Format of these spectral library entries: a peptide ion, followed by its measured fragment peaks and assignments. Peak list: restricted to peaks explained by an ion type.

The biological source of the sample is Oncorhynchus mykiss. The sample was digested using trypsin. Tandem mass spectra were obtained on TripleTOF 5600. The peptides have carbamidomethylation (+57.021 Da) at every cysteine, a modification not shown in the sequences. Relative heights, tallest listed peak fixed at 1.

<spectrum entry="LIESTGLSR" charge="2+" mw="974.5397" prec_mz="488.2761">
<mz_array>227.174 356.223 432.261 479.274 620.332 714.407 731.366 749.376 844.447 862.447</mz_array>
<intensity_array>0.08 0.03 0.04 0.02 0.25 0.02 0.14 1.00 0.02 0.04</intensity_array>
<label>"b2" "b3" "y4" "prec-H2O++" "y6" "b7" "y7-H2O" "y7" "y8-H2O" "y8"</label>
</spectrum>
Est. probability: 0.85
Runners-up: LIETSGLSR, 0.05

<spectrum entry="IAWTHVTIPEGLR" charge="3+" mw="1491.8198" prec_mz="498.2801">
<mz_array>229.120 230.126 239.112 258.122 345.226 396.209 425.194 474.264 554.298 571.319 609.305 684.392 708.383 785.455 791.419 809.431 884.522 922.500 1021.577 1122.639 1308.709 1379.738</mz_array>
<intensity_array>0.05 0.05 0.15 0.05 0.21 0.06 0.10 0.17 0.10 1.00 0.13 0.10 0.08 0.71 0.17 0.35 0.41 0.06 0.18 0.08 0.15 0.25</intensity_array>
<label>"y4-NH3++" "int(AW-CO)" "int(TH)" "int(AW)" "y3" "b7-H2O++" "int(WTH)" "y4" "y5-NH3" "y5" "b5" "y6" "b6" "y7" "b7-H2O" "b7" "y8" "b8" "y9" "y10" "y11" "y12"</label>
</spectrum>
Est. probability: 0.99